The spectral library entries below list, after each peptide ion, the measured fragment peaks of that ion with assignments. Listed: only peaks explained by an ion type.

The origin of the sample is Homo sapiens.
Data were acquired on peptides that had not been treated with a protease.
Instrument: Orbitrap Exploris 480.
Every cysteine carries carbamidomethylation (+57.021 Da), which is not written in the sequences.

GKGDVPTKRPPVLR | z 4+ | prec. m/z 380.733
169.098/4 <b2-NH3>
173.057/3 <internal GD>
175.120/6 <y1>
186.124/9 <b2>
197.129/2 <internal VP>
288.206/4 <y2>
291.193/4 <y5^2>
355.230/60 <y9^3>
358.172/23 <b4>
366.479/4 <y13^4>
366.733/7 <y13^4 M+1>
366.984/5 <y13^4 M+2>
369.246/3 <y6^2>
376.229/20 <precursor-H2O^4>
376.482/18 <precursor-H2O^4 M+1>
388.253/22 <y10^3>
429.249/4 <a5>
433.291/19 <y7^2>
445.602/38 <y12^3>
457.241/11 <b5>
470.277/3 <b9^2>
474.813/5 <y8-H2O^2>
483.815/56 <y8^2>
523.338/13 <y9-H2O^2>
532.341/100 <y9^2>
581.385/7 <y5>
Conf.: secure

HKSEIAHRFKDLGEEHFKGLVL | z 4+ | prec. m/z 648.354
110.071/59 <imm. H>
120.081/5 <imm. F>
132.102/34 <y1>
231.171/17 <y2>
248.150/7 <b2-H2O>
266.161/22 <b2>
407.255/7 <y7^2>
471.775/6 <y8^2>
482.234/4 <b4>
550.286/6 <b14^3>
593.308/8 <b15^3>
608.831/100 <b10-H2O^2>
621.348/10 <y11^2>
638.991/12 <b16^3>
643.854/12 <precursor-H2O^4>
644.102/21 <precursor-NH3^4>
644.350/18 <precursor-NH3^4 M+1>
666.359/4 <b6>
675.357/16 <b11^2>
688.010/4 <b17^3>
688.349/7 <b17^3 M+1>
703.731/4 <y18^3>
730.711/8 <b18^3>
749.722/16 <b19^3>
760.412/5 <b13^2>
775.752/31 <y20^3>
787.418/42 <b20^3>
813.494/5 <y7>
818.454/17 <y21^3>
820.442/38 <b21^3>
824.933/10 <b14^2>
825.430/17 <b14^2 M+1>
889.456/8 <b15^2>
889.957/10 <b15^2 M+1>
Conf.: secure

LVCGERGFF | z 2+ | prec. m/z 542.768
120.081/12 <imm. F>
133.043/11 <imm. C(cam)>
166.087/8 <y1>
185.165/56 <a2>
213.160/17 <b2>
260.107/1 <internal VC>
313.157/1 <y2>
373.191/3 <b3>
427.684/1 <y7-H2O^2>
436.691/14 <y7^2>
486.227/3 <y8^2>
503.204/1 <internal CGER>
526.278/2 <y4>
655.320/3 <y5>
712.344/26 <y6>
772.379/1 <b7>
854.360/1 <y7-H2O>
855.349/3 <y7-NH3>
872.374/100 <y7>
891.453/2 <a8>
919.450/3 <b8>
971.444/11 <y8>
Conf.: secure

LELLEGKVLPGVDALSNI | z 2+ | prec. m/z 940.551
102.056/13 <imm. E>
132.103/6 <y1>
185.130/4 <internal AL>
201.124/3 <internal LS>
202.083/17 <internal SN>
215.140/9 <a2>
229.119/7 <y2-NH3>
243.135/29 <b2>
246.147/16 <y2>
254.152/4 <internal PGV>
300.156/4 <internal LEG>
315.169/4 <y3-H2O>
316.152/8 <y3-NH3>
333.179/18 <y3>
356.220/24 <b3>
369.179/21 <internal PGVD>
387.192/4 <internal DALS>
440.216/12 <internal PGVDA>
441.310/3 <a4>
446.266/4 <y4>
469.305/9 <b4>
485.266/6 <internal ELLE>
553.303/10 <internal PGVDAL>
598.352/12 <b5>
624.882/6 <b12^2>
632.328/4 <y6>
682.401/18 <b13^2>
717.920/24 <b14^2>
774.466/4 <b15^2>
783.469/9 <b7>
808.976/4 <b16-H2O^2>
817.979/4 <b16^2>
864.514/4 <b8-H2O>
867.461/8 <y9-H2O>
868.451/10 <y9-NH3>
874.996/5 <b17^2>
875.498/6 <y17-NH3^2>
882.536/28 <b8>
885.474/70 <y9>
932.031/5 <precursor-NH3^2>
995.620/100 <b9>
998.562/9 <y10>
1248.766/17 <b12>
1282.744/7 <y13>
1363.790/6 <b13>
1434.827/12 <b14>
1547.922/11 <b15>
1634.950/4 <b16>
1635.949/4 <b16 M+1>
Conf.: probable

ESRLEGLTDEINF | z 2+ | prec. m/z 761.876
102.055/18 <a1>
120.081/38 <imm. F>
143.118/3 <internal GL-CO>
166.087/12 <y1>
171.114/2 <internal GL>
197.129/3 <internal LT-H2O>
215.140/3 <internal LT>
217.082/8 <b2>
228.135/10 <internal IN>
243.134/2 <internal LE>
262.120/5 <y2-H2O>
263.104/28 <y2-NH3>
280.130/53 <y2>
346.126/9 <internal TDE>
358.162/3 <internal DEI>
373.186/3 <b3>
376.189/2 <y3-NH3>
393.215/6 <y3>
443.736/2 <b8^2>
459.211/3 <internal LTDE>
486.271/4 <b4>
492.242/4 <b9-H2O^2>
501.251/9 <b9^2>
556.766/8 <b10-H2O^2>
565.772/25 <b10^2>
597.302/2 <b5-H2O>
613.310/2 <b11-H2O^2>
615.312/14 <b5>
622.316/5 <b11^2>
654.324/2 <b6-H2O>
670.828/3 <b12-NH3^2>
672.337/4 <b6>
679.338/4 <b12^2>
738.336/2 <y6>
752.871/4 <precursor-H2O^2>
757.425/6 <a7>
767.405/7 <b7-H2O>
785.419/30 <b7>
868.454/6 <b8-H2O>
886.466/18 <b8>
983.476/5 <b9-H2O>
1001.494/30 <b9>
1102.544/6 <a10>
1112.531/10 <b10-H2O>
1130.538/100 <b10>
1132.560/2 <y10-H2O>
1215.625/13 <a11>
1225.614/6 <b11-H2O>
1226.602/3 <b11-NH3>
1243.622/67 <b11>
1340.633/3 <b12-NH3>
1357.672/6 <b12>
Conf.: secure

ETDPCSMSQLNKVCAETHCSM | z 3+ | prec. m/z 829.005
101.072/5 <imm. Q>
102.055/16 <a1>
110.072/12 <imm. H>
133.043/14 <imm. C(cam)>
203.102/12 <a2>
213.088/22 <b2-H2O>
231.099/14 <b2>
237.092/6 <y2>
258.091/27 <internal PC>
328.115/21 <b3-H2O>
345.122/10 <internal PCS>
346.124/15 <b3>
397.122/13 <y3>
425.167/12 <b4-H2O>
476.163/6 <internal PCSM>
498.174/5 <y8^2>
534.181/20 <y4>
585.201/8 <b5-H2O>
611.760/10 <y10^2>
635.237/21 <y5>
668.775/14 <y11^2>
672.238/6 <b6-H2O>
713.966/100 <y18^3>
725.322/14 <y12^2>
752.310/11 <y19^3>
752.643/24 <y19^3 M+1>
764.268/10 <y6>
780.841/6 <y13-NH3^2>
789.357/7 <y13^2>
823.860/7 <y14-H2O^2>
824.353/10 <y14-NH3^2>
832.866/43 <y14^2>
835.307/21 <y7>
898.393/20 <y15^2>
933.401/7 <y16-NH3^2>
941.904/47 <y16^2>
995.339/42 <y8>
1021.920/25 <y17^2>
1061.461/6 <y18-H2O^2>
1061.940/8 <y18-NH3^2>
1070.455/78 <y18^2>
1094.426/19 <y9>
1127.969/20 <y19^2>
1131.472/5 <b10-H2O>
1222.510/5 <y10>
1336.558/8 <y11>
Conf.: secure